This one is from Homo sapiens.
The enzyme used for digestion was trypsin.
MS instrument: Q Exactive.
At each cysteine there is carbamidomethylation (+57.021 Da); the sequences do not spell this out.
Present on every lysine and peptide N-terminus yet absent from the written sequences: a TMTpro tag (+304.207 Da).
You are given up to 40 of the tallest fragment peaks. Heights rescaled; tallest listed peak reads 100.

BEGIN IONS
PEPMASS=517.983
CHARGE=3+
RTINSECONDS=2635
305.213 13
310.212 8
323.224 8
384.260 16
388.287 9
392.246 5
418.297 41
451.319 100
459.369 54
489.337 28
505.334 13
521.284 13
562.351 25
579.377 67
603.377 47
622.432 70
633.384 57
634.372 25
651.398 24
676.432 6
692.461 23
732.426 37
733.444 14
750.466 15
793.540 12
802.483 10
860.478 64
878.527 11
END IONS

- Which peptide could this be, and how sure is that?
  LANEQIQK - 99%

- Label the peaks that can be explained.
  451.319 is y1; 579.377 is y2; 692.461 is y3; 418.297 is b1; 489.337 is b2; 603.377 is b3; 732.426 is b4; 860.478 is b5; 562.351 is y2-17; 305.213 is intact tag

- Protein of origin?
  Anthrax toxin receptor 2 (ANTXR2, P58335), residues 126 to 133.